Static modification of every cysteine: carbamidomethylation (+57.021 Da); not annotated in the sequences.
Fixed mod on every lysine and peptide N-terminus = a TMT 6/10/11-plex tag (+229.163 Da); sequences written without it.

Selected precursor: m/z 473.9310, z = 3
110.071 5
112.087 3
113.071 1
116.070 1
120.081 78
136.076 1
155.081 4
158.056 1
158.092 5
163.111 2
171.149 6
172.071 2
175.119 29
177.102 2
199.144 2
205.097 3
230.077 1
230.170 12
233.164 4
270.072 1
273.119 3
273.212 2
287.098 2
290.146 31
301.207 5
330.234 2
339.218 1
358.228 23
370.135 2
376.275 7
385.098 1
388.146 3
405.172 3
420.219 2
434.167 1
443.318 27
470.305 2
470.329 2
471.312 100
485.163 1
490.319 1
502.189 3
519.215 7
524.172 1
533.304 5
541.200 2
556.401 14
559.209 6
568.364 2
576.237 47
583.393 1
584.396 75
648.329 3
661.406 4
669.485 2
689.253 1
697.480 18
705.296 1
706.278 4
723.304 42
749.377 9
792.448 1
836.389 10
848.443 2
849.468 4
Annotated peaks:
y1+ +R	175.119
y2+ +D	290.146
y3+ +D	405.172
y4+ +N	519.215
y5+ +G	576.237
y6+ +F	723.304
y7+ +L	836.389
b1+ +A	301.207
b2+ +G	358.228
b3+ +L	471.312
b4+ +I	584.396
b5+ +L	697.480
y1-NH3+	158.092
y2-NH3+	273.119
y3-NH3+	388.146
y4-NH3+	502.189
y5-NH3+	559.209
y6-H2O+	705.296
y6-NH3+	706.278
a1+	273.212
a2+	330.234
a3+	443.318
a4+	556.401
a5+	669.485
int. GN	172.071
int. FG-CO	177.102
int. FG	205.097
int. ND	230.077
int. GND	287.098
int. FGND	434.167
immonium R-NH3	112.087
immonium F	120.081
whole tag	230.170
Peptide: AGLILFGNDDR
Reliability: almost certain, 99%
Theoretical neutral mass: 1418.7721 Da
Matched intensity: 87%
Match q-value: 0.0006
Source protein: Cytosolic 10-formyltetrahydrofolate dehydrogenase (Aldh1l1, Q8R0Y6)
Taxon: Mus musculus
Order not fixed by the main ion series: none

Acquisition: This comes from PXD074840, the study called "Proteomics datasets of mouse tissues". Biological source: Mus musculus. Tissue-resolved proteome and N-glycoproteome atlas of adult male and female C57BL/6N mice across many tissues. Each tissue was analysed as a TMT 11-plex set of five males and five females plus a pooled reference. Recorded for this sample: strain: C57BL/6N; sex: male and female mixed in TMT set. Digest: trypsin. Fragmentation was carried out by HCD, with Orbitrap Exploris 240 as the instrument.